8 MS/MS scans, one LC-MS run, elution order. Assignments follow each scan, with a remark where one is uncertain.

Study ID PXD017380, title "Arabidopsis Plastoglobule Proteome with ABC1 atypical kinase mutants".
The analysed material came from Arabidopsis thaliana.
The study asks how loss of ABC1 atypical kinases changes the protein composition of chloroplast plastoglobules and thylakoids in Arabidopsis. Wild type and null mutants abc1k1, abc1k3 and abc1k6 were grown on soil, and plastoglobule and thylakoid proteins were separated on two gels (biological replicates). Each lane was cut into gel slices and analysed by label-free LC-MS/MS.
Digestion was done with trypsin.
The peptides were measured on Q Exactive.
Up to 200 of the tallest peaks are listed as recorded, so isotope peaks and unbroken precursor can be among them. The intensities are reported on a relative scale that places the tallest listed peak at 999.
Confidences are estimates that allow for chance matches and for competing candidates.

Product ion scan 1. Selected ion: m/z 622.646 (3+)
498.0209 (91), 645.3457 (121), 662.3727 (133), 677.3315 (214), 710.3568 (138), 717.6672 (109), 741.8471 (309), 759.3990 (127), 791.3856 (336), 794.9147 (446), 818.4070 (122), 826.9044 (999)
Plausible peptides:
#1 NVAVEGEEM(ox)KTTESVVK	90%
Fragment ions:
  645.3457 y6-NH3
  662.3727 y6
  677.3315 y12 2+
  741.8471 y13 2+
  791.3856 y14 2+
  826.9044 y15 2+

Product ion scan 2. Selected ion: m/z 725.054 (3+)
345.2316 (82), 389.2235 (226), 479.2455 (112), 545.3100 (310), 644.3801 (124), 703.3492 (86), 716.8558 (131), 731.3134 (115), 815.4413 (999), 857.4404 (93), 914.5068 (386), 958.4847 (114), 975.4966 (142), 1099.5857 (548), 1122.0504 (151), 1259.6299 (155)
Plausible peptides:
#1 LISKNC(cam)SATVGQVGNVGVNQK	90%
Fragment ions:
  389.2235 y3
  479.2455 b9-H2O 2+
  545.3100 y5
  644.3801 y6
  815.4413 y8
  857.4404 y17-H2O 2+
  914.5068 y9
  958.4847 b9-NH3
  975.4966 b9
  1099.5857 y11
  1259.6299 b12

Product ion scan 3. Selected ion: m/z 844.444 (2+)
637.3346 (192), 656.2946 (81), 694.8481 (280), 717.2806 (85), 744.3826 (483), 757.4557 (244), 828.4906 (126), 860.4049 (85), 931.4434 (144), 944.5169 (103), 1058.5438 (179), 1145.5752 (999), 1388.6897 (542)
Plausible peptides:
#1 TVVDKSDDAPAETVLK	90%
Fragment ions:
  637.3346 y12 2+
  656.2946 b13-H2O 2+
  694.8481 y13 2+
  744.3826 y14 2+
  757.4557 y7
  828.4906 y8
  860.4049 b8
  931.4434 b9
  1058.5438 y10
  1145.5752 y11
  1388.6897 y13

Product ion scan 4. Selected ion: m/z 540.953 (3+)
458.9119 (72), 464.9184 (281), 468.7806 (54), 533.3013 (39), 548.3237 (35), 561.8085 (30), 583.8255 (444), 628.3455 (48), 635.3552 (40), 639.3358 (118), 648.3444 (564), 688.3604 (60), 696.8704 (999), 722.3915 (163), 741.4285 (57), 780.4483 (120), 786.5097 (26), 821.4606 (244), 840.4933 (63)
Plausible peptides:
#1 EVPETERPFTFLR	99%
Fragment ions:
  464.9184 y11 3+
  468.7806 y7 2+
  533.3013 y8 2+
  583.8255 y9 2+
  639.3358 y10-H2O 2+
  648.3444 y10 2+
  688.3604 y11-NH3 2+
  696.8704 y11 2+
  780.4483 y6

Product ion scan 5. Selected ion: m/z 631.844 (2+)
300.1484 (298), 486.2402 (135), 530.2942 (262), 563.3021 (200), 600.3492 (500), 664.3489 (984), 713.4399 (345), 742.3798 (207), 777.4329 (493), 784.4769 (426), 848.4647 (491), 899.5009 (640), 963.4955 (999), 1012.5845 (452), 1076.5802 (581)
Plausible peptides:
#1 SVLDAITQM(ox)IR	99%
Fragment ions:
  563.3021 y4
  600.3492 y5-CH4SO
  664.3489 y5
  777.4329 y6
  848.4647 y7
  899.5009 y8-CH4SO
  963.4955 y8
  1012.5845 y9-CH4SO
  1076.5802 y9

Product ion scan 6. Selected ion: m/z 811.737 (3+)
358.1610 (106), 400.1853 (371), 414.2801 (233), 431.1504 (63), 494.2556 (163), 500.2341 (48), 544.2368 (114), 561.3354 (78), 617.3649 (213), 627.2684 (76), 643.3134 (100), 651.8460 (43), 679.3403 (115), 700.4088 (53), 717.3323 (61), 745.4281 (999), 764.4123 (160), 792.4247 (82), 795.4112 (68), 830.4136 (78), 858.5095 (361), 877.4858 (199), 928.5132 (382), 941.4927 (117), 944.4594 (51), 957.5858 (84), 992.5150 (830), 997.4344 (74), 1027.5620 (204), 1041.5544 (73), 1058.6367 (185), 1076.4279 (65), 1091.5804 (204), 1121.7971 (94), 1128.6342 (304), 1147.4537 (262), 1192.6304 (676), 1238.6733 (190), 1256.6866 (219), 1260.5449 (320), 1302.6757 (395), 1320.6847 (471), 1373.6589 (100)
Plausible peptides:
#1 (ac)-ATGGAAADLEDVQTVDLM(ox)SELLR	90%
Fragment ions:
  358.1610 internal DLE
  400.1853 b5
  617.3649 y5
  651.8460 y11-H2O 2+
  877.4858 y7
  928.5132 y8-CH4SO
  992.5150 y8
  1091.5804 y9
  1128.6342 y10-CH4SO
  1192.6304 y10
  1256.6866 y11-CH4SO
  1302.6757 y11-H2O
  1320.6847 y11

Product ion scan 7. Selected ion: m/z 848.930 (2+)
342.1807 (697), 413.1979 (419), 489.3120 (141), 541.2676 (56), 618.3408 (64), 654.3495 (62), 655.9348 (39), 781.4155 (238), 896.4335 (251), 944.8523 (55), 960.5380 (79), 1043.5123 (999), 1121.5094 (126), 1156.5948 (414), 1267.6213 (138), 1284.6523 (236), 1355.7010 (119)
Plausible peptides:
#1 M(ox)HKQIM(ox)SLVDTFSK	60%
Fragment ions:
  413.1979 b3
  1043.5123 y9
  1156.5948 y10
  1267.6213 y11-NH3
  1284.6523 y11

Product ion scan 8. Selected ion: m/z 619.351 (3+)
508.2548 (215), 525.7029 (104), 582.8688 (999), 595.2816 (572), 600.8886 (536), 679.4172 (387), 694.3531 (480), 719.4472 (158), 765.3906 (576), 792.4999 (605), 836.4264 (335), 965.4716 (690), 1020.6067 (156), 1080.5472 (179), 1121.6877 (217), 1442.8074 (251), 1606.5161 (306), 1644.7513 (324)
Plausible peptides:
#1 LPLGLANLVEAAVSEGFR	90%
Fragment ions:
  508.2548 y4
  595.2816 y5
  679.4172 b7
  694.3531 y6
  765.3906 y7
  792.4999 b8
  836.4264 y8
  965.4716 y9
  1020.6067 b10